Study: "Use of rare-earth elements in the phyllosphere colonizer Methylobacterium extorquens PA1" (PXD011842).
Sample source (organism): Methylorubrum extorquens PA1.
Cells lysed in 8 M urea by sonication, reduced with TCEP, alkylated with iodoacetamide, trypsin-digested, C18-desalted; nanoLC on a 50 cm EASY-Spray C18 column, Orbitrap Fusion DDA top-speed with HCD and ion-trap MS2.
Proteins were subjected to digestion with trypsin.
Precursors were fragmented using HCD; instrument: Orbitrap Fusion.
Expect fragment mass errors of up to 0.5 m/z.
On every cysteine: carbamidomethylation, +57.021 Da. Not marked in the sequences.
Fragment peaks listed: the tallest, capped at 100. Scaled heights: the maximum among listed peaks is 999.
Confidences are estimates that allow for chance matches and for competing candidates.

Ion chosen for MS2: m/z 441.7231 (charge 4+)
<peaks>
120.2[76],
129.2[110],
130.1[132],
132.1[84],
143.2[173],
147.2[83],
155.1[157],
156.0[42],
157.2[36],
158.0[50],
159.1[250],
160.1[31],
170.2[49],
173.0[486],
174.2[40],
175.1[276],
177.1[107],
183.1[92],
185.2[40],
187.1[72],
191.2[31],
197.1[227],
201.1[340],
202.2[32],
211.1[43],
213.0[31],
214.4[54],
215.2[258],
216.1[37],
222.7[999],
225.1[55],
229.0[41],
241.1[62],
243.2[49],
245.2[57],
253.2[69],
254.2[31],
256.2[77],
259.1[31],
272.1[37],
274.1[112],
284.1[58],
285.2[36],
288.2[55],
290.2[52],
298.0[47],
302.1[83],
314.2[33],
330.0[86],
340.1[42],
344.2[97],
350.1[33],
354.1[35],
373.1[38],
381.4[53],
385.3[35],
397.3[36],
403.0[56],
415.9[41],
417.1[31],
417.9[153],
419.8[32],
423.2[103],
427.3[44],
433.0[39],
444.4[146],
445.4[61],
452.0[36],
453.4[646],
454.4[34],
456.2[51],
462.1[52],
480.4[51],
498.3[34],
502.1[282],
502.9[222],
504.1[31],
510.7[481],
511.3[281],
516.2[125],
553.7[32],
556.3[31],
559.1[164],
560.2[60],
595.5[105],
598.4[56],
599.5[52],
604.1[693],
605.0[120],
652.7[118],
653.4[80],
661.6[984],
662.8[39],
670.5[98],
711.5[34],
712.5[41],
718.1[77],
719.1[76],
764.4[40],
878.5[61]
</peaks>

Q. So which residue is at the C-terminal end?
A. Residue: arginine (R).

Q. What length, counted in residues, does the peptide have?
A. It contains 14 residues.

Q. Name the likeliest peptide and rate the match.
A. AEEIDWDAFKDIRR [99%]

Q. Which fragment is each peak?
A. imm F = 120.2 | imm W = 159.1 | a2 = 173.0 | y1 = 175.1 | b2-18 = 183.1 | b2 = 201.1 | y3^2 = 222.7 | a3 = 302.1 | b3 = 330.0 | y5^2 = 344.2 | y6^2 = 417.9 | y3 = 444.4 | y3 13C = 445.4 | y7^2 = 453.4 | y8^2 = 510.7 | y9^2 = 604.1 | y10^2 = 661.6